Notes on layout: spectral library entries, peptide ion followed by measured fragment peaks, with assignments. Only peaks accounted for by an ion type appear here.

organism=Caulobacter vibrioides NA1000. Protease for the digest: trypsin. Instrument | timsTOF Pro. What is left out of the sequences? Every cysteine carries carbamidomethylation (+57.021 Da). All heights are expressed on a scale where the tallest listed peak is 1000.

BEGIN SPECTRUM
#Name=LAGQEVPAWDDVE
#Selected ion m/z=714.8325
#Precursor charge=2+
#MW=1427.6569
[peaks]
247.125,91 = y2
330.126,105 = internal DDV
417.137,84 = internal WDD
488.178,128 = internal AWDD
499.255,224 = b5
516.211,77 = internal WDDV
570.323,97 = a6
581.301,179 = b6-17
585.228,931 = internal PAWDD
598.315,973 = b6
663.259,118 = y5
684.298,646 = internal PAWDDV
695.371,118 = b7
831.354,1000 = y7
952.486,216 = b9
1067.498,148 = b10
1182.542,164 = b11
END SPECTRUM
Probability correct: 0.99